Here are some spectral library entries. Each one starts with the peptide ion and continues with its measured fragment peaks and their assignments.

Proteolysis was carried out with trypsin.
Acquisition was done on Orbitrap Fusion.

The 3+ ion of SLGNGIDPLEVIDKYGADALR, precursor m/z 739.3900
mass=159.091;height=3 mass=172.071;height=4[GN internal] mass=173.128;height=94[a2] mass=173.414;height=3 mass=173.424;height=12 mass=175.118;height=5[y1]
mass=183.149;height=3[PL-CO internal] mass=201.123;height=25[b2] mass=211.144;height=3[PL internal] mass=229.092;height=5[GNG internal] mass=240.134;height=3[b3-H2O] mass=258.145;height=7[b3]
mass=296.170;height=3 mass=297.155;height=8 mass=326.173;height=3[IDP internal] mass=340.187;height=8[PLE internal] mass=359.240;height=15[y3] mass=372.187;height=3[b4]
mass=394.172;height=5 mass=411.199;height=3[b5-H2O] mass=412.183;height=12[b5-NH3] mass=439.254;height=6[IDPL internal] mass=440.184;height=3 mass=455.212;height=6[DPLE internal]
mass=483.321;height=3 mass=497.271;height=3 mass=514.295;height=4 mass=525.268;height=4[b6-NH3] mass=545.300;height=3[y5] mass=554.281;height=8
mass=561.303;height=3[y10 2+] mass=602.327;height=18[y6] mass=610.833;height=5[y11 2+] mass=661.012;height=4 mass=667.358;height=8 mass=675.353;height=7[y12 2+]
mass=731.893;height=4[y13 2+] mass=733.386;height=6[prec-H2O 3+] mass=765.387;height=22[y7] mass=771.412;height=5[y14-H2O 2+] mass=780.424;height=100[y14 2+] mass=782.394;height=3
mass=828.929;height=3[y15-H2O 2+] mass=829.432;height=5[y15-NH3 2+] mass=837.936;height=67[y15 2+] mass=893.479;height=17[y8] mass=894.478;height=22[y16 2+] mass=895.467;height=9
mass=922.989;height=34[y17 2+] mass=958.518;height=3 mass=962.989;height=3 mass=971.508;height=3[y18-NH3 2+] mass=980.008;height=12[y18 2+] mass=991.506;height=5
mass=999.527;height=3[y19-H2O 2+] mass=1000.006;height=26[y19-NH3 2+] mass=1008.516;height=92[y9] mass=1023.012;height=3 mass=1121.589;height=21[y10] mass=1201.605;height=3
mass=1220.651;height=13[y11] mass=1349.698;height=10[y12] mass=1559.828;height=9[y14] mass=1674.855;height=6[y15]
Confidence: 99%

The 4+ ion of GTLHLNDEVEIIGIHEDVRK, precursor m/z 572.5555
mass=157.133;height=14 mass=173.054;height=14 mass=173.450;height=70 mass=201.123;height=16 mass=215.138;height=13 mass=233.165;height=18
mass=244.164;height=55[a3] mass=276.166;height=14 mass=287.097;height=18 mass=402.282;height=29[y3] mass=448.253;height=25 mass=477.261;height=45[y8 2+]
mass=482.981;height=14 mass=508.579;height=21 mass=509.238;height=13 mass=522.306;height=12[b5] mass=533.802;height=76[y9 2+] mass=537.255;height=17
mass=559.920;height=15 mass=560.255;height=19 mass=565.926;height=18 mass=566.253;height=26 mass=577.300;height=27 mass=590.346;height=63[y10 2+]
mass=616.787;height=20 mass=628.299;height=56 mass=632.998;height=12 mass=633.339;height=16 mass=645.861;height=39[y11-H2O 2+] mass=646.354;height=34[y5]
mass=654.865;height=100[y11 2+] mass=663.823;height=51 mass=673.325;height=18 mass=682.017;height=15 mass=682.684;height=13 mass=688.379;height=27
mass=704.400;height=32[y12 2+] mass=705.693;height=16 mass=706.363;height=26 mass=708.837;height=13 mass=714.344;height=46 mass=727.336;height=20
mass=738.312;height=39 mass=744.044;height=21 mass=744.373;height=36 mass=751.378;height=21[b7] mass=762.374;height=15 mass=762.870;height=17
mass=771.369;height=25 mass=783.406;height=32[y6] mass=790.880;height=13 mass=791.361;height=15 mass=791.867;height=16 mass=799.881;height=22
mass=800.380;height=37 mass=862.428;height=14 mass=863.102;height=13 mass=880.414;height=74[b8] mass=885.385;height=24 mass=953.515;height=31[y8]
mass=979.488;height=14[b9] mass=1014.420;height=33 mass=1108.521;height=14[b10] mass=1142.506;height=14
Confidence: 99%